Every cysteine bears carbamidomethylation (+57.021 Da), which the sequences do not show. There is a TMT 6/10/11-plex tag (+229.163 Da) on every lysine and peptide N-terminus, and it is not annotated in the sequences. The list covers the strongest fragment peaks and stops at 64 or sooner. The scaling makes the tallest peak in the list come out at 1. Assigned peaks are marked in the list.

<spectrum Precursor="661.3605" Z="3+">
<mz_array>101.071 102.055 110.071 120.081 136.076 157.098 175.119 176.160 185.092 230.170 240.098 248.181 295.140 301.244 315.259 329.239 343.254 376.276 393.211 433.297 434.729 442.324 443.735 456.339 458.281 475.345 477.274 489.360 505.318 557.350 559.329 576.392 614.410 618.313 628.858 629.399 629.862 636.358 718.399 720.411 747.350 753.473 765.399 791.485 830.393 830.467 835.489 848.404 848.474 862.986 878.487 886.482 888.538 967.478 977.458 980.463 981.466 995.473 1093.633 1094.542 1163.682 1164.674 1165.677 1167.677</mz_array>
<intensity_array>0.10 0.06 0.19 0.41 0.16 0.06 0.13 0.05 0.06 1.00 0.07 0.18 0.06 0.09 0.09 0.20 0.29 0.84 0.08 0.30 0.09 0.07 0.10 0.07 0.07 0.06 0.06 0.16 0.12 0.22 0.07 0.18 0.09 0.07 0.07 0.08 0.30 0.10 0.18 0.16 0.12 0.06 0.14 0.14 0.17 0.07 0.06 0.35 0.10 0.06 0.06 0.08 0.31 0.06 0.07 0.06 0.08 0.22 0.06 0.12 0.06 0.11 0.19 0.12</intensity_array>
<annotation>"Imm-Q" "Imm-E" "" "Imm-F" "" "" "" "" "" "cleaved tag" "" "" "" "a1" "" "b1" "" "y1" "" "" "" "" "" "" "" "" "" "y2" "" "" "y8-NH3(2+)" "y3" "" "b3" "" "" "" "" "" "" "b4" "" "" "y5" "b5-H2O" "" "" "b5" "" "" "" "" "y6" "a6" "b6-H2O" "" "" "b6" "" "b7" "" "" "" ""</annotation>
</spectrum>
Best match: VCEETFVPSQSLK
Confidence in the match: 99%
Molecular formula: C82[13C]8H146N18[15N]2O27S | Theoretical neutral mass: 1981.0596 Da | Matched intensity: 49% | Cleavages seen: 10 of 12 | Order taken from the database: C2-E3, S9-Q10

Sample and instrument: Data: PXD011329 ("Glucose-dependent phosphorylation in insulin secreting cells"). This one is from Rattus norvegicus. Recorded for this sample: strain: INS-1E; material: cell lysate; medium: Krebs-Ringer bicarbonate HEPES buffer; multiplexed conditions: high glucose 16.7 mM and low glucose 2.5 mM at 5, 30 and 60 min. enzyme=trypsin. Acquired on LTQ Orbitrap Elite.